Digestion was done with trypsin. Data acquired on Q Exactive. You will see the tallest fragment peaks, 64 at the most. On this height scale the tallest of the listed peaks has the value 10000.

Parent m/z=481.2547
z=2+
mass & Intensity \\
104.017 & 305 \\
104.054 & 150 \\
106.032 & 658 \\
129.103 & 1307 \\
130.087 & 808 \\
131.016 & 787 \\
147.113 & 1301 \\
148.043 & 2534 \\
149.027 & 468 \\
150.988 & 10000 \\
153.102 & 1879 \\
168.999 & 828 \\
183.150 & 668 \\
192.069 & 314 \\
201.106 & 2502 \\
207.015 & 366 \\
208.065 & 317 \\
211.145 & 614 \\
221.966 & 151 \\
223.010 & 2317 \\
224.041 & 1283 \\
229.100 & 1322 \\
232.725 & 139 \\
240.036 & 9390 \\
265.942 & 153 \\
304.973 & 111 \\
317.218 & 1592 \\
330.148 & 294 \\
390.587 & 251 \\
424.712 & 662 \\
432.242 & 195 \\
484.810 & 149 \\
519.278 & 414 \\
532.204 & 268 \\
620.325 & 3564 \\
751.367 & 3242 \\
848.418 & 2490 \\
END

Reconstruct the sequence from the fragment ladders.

Precursor record: m/z 481.2547 | charge 2+ | neutral mass 960.495 Da.

Take water plus a proton (19.018) as the start and read the y series from the C-terminus:
y1 147.113: +128.095 = K
y3 317.218: +170.105 = a gap consistent with A + V, or G + L/I
y4 432.242: +115.024 = D
y5 519.278: +87.036 = S
y6 620.325: +101.047 = T
y7 751.367: +131.042 = M
y8 848.418: +97.051 = P
The last y ion falls 113.08 short of MH+, which corresponds to L/I

The steps fix LPMTSD{170.105}K, where a mass stands for residues that they leave open. L = Leu or Ile.

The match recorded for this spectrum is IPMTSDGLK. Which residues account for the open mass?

170.105 = GL (calculated 170.106)
Its calculated mass is 960.495 Da, and the precursor gives 960.495.

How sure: 99%
Labelled peaks: 620.325 (y6) | 751.367 (y7) | 848.418 (y8) | 317.218 (y3) | 129.103 (y1-H2O) | 147.113 (y1) | 130.087 (y1-NH3) | 183.150 (a2) | 424.712 (y8²⁺) | 211.145 (b2) | 519.278 (y5) | 330.148 (int. PMT) | 532.204 (int. PMTSD) | 432.242 (y4) | 104.054 (imm M)